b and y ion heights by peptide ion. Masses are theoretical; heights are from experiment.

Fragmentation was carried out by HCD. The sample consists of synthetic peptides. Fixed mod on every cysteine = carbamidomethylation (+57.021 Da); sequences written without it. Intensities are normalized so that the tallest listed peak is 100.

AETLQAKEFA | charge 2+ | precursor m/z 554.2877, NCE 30
201.087 100 b2
237.123 35 y2
302.135 80 b3
347.182 5 y6^2+
366.166 5 y3
403.724 13 y7^2+
415.219 7 b4
436.230 11 b8^2+
454.248 13 y8^2+
494.261 33 y4
543.277 7 b5
565.298 62 y5
614.314 7 b6
693.357 73 y6
742.409 9 b7
806.441 36 y7
871.452 56 b8
907.488 45 y8
1018.520 11 b9

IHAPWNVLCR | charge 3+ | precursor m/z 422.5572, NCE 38
175.119 37 y1
224.620 2 y3^2+
251.150 55 b2
303.163 5 b5^2+
322.187 69 b3
335.150 84 y2
419.240 1 b4
448.234 100 y3
547.302 31 y4
605.319 5 b5
661.345 12 y5
719.362 5 b6

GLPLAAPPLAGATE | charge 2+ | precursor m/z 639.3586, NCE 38
148.060 32 y1
171.113 6 b2
249.108 57 y2
268.166 28 b3
320.145 1 y3
381.250 8 b4
448.204 4 y5
452.287 16 b5
523.324 12 b6
561.288 1 y6
620.377 2 b7
658.341 15 y7
717.429 3 b8
755.393 100 y8
826.430 2 y9
958.572 2 b11

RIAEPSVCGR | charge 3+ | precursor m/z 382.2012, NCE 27
175.119 6 y1
196.589 4 y3^2+
232.140 11 y2
235.640 2 b4^2+
246.123 4 y4^2+
270.192 6 b2
284.166 1 b5^2+
327.682 1 b6^2+
338.166 19 y6^2+
341.230 33 b3
392.171 86 y3
470.272 100 b4
491.239 43 y4
567.325 1 b5
578.271 37 y5
654.357 26 b6
675.324 15 y6
753.425 4 b7

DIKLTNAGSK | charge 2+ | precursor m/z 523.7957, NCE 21
147.113 2 y1
229.118 7 b2
234.145 2 y2
291.166 2 y3
357.213 4 b3
362.203 1 y4
409.740 85 y8^2+
466.282 100 y9^2+
470.297 8 b4
476.246 3 y5
571.345 1 b5
577.294 14 y6
690.378 23 y7
818.473 11 y8

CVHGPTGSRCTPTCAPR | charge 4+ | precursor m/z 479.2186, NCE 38
136.589 2 y2^2+
175.119 57 y1
199.086 3 b3^2+
260.106 7 b2
272.172 56 y2
343.209 47 y3
397.165 37 b3
405.178 3 b11^3+
454.187 19 b4
476.725 7 b9^2+
503.239 100 y4
552.256 2 y15^3+
556.740 12 b10^2+
604.287 30 y5
607.264 22 b11^2+
631.790 11 y11^2+
652.287 3 b6
682.314 7 y12^2+
701.340 11 y6
759.351 7 y14^2+

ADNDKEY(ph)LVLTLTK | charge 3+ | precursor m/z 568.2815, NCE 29
147.113 19 y1
187.071 23 b2
248.160 39 y2
361.245 21 y3
458.658 15 b7^2+
462.292 60 y4
515.200 9 b8^2+
575.376 100 y5
644.352 11 y10^2+
673.279 18 b6
674.445 46 y6
701.865 12 y11^2+
758.887 35 y12^2+
787.529 14 y7
816.400 44 y13^2+
916.308 55 b7
1029.392 52 b8
1128.461 11 b9
1159.601 8 y9

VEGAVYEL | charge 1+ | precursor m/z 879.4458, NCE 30
229.118 20 b2
261.145 5 y2
286.140 35 b3
357.177 100 b4
424.208 8 y3
456.245 17 b5
619.309 6 b6
748.351 2 b7

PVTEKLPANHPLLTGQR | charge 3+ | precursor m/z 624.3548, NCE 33
175.119 6 y1
197.128 26 b2
298.176 11 b3
360.199 6 y3
392.737 17 y7^2+
427.219 6 b4
461.247 16 y4
518.288 4 y9^2+
544.298 6 b10^2+
553.807 2 y10^2+
555.314 6 b5
574.331 24 y5
602.333 55 y11^2+
649.367 2 b12^2+
658.875 17 y12^2+
668.398 9 b6
687.415 13 y6
722.923 10 y13^2+
784.468 100 y7
787.444 5 y14^2+
837.968 21 y15^2+
887.502 4 y16^2+
921.526 8 y8
950.531 4 b9
1035.569 4 y9
1087.589 5 b10
1106.607 3 y10
1203.659 34 y11
1316.743 3 y12

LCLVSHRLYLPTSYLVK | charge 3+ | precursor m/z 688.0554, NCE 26
147.113 33 y1
246.181 12 y2
274.122 39 b2
359.265 5 y3
387.206 14 b3
404.234 12 y7^2+
486.274 5 b4
490.279 6 b8^2+
571.811 26 b9^2+
628.353 23 b10^2+
727.403 6 b12^2+
745.430 8 y12^2+
770.919 9 b13^2+
788.946 41 y13^2+
807.461 26 y7
838.480 48 y14^2+
852.451 14 b14^2+
895.022 100 y15^2+
908.993 20 b15^2+
920.545 8 y8
958.527 6 b16^2+
975.037 24 y16^2+
1142.614 6 b9
1255.698 11 b10